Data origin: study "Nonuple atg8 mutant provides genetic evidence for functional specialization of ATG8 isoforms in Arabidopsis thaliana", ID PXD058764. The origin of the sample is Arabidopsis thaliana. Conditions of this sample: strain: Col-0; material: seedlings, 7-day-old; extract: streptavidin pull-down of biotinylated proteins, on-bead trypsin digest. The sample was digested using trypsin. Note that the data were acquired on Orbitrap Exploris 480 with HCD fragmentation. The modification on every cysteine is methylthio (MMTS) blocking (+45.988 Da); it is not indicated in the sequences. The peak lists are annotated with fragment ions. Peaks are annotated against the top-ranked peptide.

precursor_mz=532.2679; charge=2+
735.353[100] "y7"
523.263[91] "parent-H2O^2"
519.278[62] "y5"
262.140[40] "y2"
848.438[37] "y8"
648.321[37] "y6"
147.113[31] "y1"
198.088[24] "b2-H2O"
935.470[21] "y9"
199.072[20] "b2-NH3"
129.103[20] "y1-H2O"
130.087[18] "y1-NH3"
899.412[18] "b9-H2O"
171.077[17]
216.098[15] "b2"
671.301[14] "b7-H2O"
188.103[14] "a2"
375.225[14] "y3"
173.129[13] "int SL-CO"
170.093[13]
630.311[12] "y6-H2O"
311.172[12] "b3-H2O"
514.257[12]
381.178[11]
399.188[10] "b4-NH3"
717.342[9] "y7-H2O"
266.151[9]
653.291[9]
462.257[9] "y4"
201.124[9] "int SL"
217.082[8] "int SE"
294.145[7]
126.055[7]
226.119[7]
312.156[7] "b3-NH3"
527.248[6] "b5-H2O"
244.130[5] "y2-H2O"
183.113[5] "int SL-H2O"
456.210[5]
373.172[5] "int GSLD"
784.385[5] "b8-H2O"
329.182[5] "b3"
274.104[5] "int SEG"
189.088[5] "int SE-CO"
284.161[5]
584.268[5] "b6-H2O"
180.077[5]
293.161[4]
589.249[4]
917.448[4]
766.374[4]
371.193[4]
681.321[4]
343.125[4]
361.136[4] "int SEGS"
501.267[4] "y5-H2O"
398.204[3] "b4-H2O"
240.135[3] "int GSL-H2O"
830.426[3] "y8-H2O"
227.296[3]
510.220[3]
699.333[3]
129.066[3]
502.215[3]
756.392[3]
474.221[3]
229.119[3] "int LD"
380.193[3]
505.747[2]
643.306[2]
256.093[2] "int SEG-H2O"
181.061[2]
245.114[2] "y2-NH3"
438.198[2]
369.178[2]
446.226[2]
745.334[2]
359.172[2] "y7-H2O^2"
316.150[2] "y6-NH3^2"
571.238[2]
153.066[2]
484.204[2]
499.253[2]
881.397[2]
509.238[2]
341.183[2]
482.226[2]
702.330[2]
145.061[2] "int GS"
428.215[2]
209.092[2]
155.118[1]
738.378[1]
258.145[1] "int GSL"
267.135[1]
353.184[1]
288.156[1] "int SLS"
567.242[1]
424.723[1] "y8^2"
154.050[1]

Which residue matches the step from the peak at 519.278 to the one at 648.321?
Gap 129.043: glutamate (E), residue mass 129.043.

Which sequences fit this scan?
QSLSEGSLDK
Certainty: very high, 99%

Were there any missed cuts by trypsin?
No, none.

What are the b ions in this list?
b2 and b3.

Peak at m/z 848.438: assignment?
The peak at m/z 848.438 is the ion y8, which here means the last 8 residues (LSEGSLDK), charge 1+.

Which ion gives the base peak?
m/z 735.353 is identified as y7, representing the last 7 residues (SEGSLDK), charge 1+.